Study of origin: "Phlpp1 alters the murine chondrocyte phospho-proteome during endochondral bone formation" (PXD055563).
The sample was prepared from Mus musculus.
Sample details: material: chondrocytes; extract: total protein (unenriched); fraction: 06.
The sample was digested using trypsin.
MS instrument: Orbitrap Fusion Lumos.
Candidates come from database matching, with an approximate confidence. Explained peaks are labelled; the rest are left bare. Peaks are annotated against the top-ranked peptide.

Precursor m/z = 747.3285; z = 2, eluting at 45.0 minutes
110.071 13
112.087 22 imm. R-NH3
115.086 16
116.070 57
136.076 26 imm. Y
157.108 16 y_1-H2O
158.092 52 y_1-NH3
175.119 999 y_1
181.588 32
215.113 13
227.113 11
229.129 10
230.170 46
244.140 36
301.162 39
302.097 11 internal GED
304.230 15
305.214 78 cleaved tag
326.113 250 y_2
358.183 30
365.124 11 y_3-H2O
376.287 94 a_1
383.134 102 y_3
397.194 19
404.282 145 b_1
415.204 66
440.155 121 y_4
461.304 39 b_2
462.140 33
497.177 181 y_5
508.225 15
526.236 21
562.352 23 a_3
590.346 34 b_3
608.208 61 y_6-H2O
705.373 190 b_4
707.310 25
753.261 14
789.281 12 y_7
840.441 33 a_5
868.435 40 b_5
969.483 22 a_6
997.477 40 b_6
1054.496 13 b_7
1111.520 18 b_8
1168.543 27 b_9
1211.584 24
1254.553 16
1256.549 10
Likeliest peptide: [TMTpro]-VGEDYEGGGC[Trioxidation]R
Confidence: fairly high, 90%
Mods: a TMTpro tag on the N-terminus and trioxidation on C10
Elemental formula: C53[13C]7H93N15[15N]2O25S
Monoisotopic mass: 1492.6425 Da
Explained intensity: 83%
Cleavages seen: 10 of 10
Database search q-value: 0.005
Order not fixed by the main ion series: none